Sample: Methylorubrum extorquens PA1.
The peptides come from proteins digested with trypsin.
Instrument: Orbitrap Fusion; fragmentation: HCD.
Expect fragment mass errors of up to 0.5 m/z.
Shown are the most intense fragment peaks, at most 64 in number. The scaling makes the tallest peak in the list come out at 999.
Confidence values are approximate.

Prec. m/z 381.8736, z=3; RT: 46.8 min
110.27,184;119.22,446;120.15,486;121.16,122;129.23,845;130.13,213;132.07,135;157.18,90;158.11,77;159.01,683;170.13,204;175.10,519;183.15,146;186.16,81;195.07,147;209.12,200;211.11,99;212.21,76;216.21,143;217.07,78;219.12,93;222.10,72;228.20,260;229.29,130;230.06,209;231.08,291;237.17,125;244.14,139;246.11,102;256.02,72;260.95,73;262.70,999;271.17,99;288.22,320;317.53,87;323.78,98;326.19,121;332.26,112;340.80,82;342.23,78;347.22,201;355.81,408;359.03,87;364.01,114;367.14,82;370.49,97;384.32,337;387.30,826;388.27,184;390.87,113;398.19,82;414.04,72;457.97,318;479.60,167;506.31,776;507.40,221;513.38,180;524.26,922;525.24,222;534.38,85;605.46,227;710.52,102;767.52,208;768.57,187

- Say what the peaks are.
  175.10 is y1 +R | 288.22 is y2 +L | 387.30 is y3 +V | 524.26 is y4 +H | 262.70 is y4^2 | 710.52 is y5 +W | 355.81 is y5^2 | 767.52 is y6 +G | 384.32 is y6^2 | 457.97 is y7^2 +F | 230.06 is b2 +TQ | 271.17 is y2-NH3 | 120.15 is imm. F | 159.01 is imm. W | 388.27 is y3 isotope | 525.24 is y4 isotope

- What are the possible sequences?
  TQFGWHVLR
Match probability: 99%
Other candidates: none in contention

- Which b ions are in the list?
  b2.

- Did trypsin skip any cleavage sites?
  None.

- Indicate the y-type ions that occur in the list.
  y1, y2, y3, y4, y5, y6 and y7.

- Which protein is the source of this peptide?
  Parvulin-like PPIase (KEC54_08565, A0AAX3WLX1), residues 234 to 242; it is shared, with other genes numbering 2.